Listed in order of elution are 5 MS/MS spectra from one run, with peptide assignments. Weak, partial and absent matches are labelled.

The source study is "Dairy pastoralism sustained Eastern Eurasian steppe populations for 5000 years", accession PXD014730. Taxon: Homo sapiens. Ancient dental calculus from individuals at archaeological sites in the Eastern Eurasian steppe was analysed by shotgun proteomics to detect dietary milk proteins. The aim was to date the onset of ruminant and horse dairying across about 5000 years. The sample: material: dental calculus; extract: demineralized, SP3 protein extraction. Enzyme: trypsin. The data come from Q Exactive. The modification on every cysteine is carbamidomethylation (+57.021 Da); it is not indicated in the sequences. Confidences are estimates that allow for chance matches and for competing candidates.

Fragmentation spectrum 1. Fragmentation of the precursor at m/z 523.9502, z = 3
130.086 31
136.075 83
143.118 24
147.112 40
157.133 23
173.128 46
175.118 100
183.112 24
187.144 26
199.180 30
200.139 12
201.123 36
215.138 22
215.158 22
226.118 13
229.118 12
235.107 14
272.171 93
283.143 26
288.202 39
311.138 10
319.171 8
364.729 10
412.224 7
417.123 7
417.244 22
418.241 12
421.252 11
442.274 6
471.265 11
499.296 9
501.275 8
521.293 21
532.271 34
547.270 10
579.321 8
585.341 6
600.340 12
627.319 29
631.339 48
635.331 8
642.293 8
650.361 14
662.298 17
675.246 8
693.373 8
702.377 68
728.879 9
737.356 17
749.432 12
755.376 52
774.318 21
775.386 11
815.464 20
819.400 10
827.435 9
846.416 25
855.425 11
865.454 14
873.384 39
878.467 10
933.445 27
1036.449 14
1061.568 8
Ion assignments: 175.118 [y1] | 288.202 [y2] | 417.244 [y3] | 532.271 [y4] | 631.339 [y5] | 702.377 [y6] | 815.464 [y7] | 728.879 [y12++] | 229.118 [b2] | 627.319 [b5] | 755.376 [b6] | 201.123 [a2]
Proposed sequence: LN(+0.98)RQNQIAVDEIR
Confidence: 65%
Lower-ranked matches: LNRQN(+0.98)QIAVDEIR, probability 20%; LNRQ(+0.98)NQIAVDEIR, probability 10%
From protein: Myeloperoxidase (MPO, P05164) | Residues: 557-569 | Organism: Homo sapiens

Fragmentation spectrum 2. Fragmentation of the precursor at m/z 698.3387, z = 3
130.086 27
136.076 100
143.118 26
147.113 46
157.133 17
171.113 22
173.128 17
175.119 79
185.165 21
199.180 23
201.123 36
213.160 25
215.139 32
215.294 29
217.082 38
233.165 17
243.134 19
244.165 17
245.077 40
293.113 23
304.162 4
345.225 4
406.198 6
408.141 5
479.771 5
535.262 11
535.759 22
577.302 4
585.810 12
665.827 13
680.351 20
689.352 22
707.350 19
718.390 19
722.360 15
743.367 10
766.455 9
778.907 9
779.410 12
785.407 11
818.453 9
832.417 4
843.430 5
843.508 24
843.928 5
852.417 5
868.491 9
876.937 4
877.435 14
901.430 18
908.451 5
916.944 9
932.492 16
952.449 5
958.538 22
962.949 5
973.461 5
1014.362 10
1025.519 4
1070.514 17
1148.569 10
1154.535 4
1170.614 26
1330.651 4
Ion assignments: 147.113 [y1] | 843.508 [y7] | 958.538 [y8] | 479.771 [y8++] | 1170.614 [y10] | 585.810 [y10++] | 1330.651 [y11] | 665.827 [y11++] | 722.360 [y12++] | 778.907 [y13++] | 843.430 [y14++] | 245.077 [b2] | 408.141 [b3] | 130.086 [y1-NH3] | 577.302 [y10-NH3++] | 217.082 [a2] | 406.198 [internal-YEL] | 136.076 [imm. Y] | 779.410 [y13++ isotope] | 843.928 [y14++ isotope]
Proposed sequence: DEYELLCPDN(+0.98)TRKPVDK
Confidence: 98%
PTMs: deamidation on N10 | Monoisotopic mass: 2091.9783 Da | Cleavages seen: 9 of 16 | From protein: Lactotransferrin (LTF, P02788) | Residues: 244-260 | Organism: Homo sapiens

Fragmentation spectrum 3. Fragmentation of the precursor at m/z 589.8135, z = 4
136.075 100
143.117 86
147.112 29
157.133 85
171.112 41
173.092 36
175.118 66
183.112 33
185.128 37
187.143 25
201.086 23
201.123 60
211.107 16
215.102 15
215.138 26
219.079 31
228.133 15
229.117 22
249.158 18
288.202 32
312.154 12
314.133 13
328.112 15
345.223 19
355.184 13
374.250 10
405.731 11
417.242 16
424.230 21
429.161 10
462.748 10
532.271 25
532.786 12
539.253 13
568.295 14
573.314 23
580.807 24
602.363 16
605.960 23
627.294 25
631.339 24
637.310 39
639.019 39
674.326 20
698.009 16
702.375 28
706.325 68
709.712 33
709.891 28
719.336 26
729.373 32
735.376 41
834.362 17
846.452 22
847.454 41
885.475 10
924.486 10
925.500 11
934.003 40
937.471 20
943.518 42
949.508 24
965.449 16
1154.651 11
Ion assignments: 175.118 [y1] | 288.202 [y2] | 417.242 [y3] | 532.271 [y4] | 631.339 [y5] | 702.375 [y6] | 943.518 [y8] | 729.373 [y12++] | 885.475 [y15++] | 934.003 [y16++] | 171.112 [b2] | 925.500 [y8-H2O] | 143.117 [a2]
Proposed sequence: GLM(+15.99)ATPAKLN(+0.98)RQN(+0.98)QIAVDEIR
Confidence: 35%
Lower-ranked matches: GLM(+15.99)ATPAKLNRQ(+0.98)N(+0.98)QIAVDEIR, probability 30%; GLM(+15.99)ATPAKLN(+0.98)RQ(+0.98)NQIAVDEIR, probability 10%; GLM(+15.99)ATPAKLNRQN(+0.98)Q(+0.98)IAVDEIR, probability 10%; something unlisted, probability 15%
From protein: Myeloperoxidase (MPO, P05164) | Residues: 549-569 | Organism: Homo sapiens

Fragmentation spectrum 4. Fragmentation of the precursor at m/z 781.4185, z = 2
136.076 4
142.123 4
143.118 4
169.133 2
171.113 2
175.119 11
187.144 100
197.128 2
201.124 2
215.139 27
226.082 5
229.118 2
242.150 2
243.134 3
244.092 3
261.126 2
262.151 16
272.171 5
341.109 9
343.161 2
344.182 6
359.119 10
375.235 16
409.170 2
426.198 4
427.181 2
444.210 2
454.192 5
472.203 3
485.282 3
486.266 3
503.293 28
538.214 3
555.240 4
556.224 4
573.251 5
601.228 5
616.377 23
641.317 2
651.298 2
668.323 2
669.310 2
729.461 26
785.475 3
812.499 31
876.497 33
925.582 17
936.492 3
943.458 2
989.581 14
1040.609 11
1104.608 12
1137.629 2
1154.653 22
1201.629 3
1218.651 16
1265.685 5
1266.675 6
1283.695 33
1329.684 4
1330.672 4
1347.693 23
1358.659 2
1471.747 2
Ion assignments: 175.119 [y1] | 262.151 [y2] | 375.235 [y3] | 503.293 [y4] | 616.377 [y5] | 729.461 [y6] | 876.497 [y7] | 989.581 [y8] | 1104.608 [y9] | 1218.651 [y10] | 1347.693 [y11] | 215.139 [b2] | 344.182 [b3] | 573.251 [b5] | 485.282 [y4-H2O] | 486.266 [y4-NH3] | 812.499 [y7-CH4SO] | 925.582 [y8-CH4SO] | 1040.609 [y9-CH4SO] | 1154.653 [y10-CH4SO] | 1201.629 [y10-NH3] | 1283.695 [y11-CH4SO] | 1329.684 [y11-H2O] | 1330.672 [y11-NH3] | 197.128 [b2-H2O] | 555.240 [b5-H2O] | 556.224 [b5-NH3] | 668.323 [b6-H2O] | 669.310 [b6-NH3] | 187.144 [a2] | 201.124 [internal-LS] | 229.118 [internal-DI] | 242.150 [internal-LQ] | 243.134 [internal-IQ(+0.98)] | 244.092 [internal-Q(+0.98)N] | 261.126 [internal-IM(+15.99)] | 343.161 [internal-NDI] | 359.119 [internal-Q(+0.98)ND] | 472.203 [internal-IQ(+0.98)ND]
Proposed sequence: TIQ(+0.98)NDIM(+15.99)LLQLSR
Confidence: 99%
PTMs: deamidation on Q3 and oxidation on M7 | Monoisotopic mass: 1560.8181 Da | Cleavages seen: 11 of 12 | From protein: Cathepsin G (CTSG, P08311) | Residues: 104-116 | Organism: Homo sapiens

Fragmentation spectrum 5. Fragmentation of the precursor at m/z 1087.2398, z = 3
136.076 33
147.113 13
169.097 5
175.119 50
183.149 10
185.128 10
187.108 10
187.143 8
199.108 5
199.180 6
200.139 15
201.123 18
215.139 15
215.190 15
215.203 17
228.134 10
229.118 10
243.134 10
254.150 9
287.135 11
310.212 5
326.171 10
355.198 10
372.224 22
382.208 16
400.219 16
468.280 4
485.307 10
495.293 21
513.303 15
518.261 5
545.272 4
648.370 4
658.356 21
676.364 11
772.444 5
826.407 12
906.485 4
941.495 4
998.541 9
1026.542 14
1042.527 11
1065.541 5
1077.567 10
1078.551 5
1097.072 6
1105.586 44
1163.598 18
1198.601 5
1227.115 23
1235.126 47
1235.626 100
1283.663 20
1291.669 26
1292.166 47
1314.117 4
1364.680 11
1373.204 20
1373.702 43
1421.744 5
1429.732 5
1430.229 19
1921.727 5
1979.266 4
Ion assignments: 147.113 [y1] | 676.364 [y6] | 1105.586 [y10] | 254.150 [b3] | 382.208 [b4] | 495.293 [b5] | 1292.166 [b25++] | 658.356 [y6-H2O] | 1373.702 [y26-H2O++] | 1430.229 [y27-H2O++] | 1283.663 [b25-NH3++]
Proposed sequence: GVPQIEVTFDIDANGILNVSAVDKSTGKENK isolated at M+1
Confidence: 40%
Lower-ranked matches: GVPQIEVTFDIDAN(+0.98)GILNVSAVDKSTGKENK, probability 5%; something unlisted, probability 55%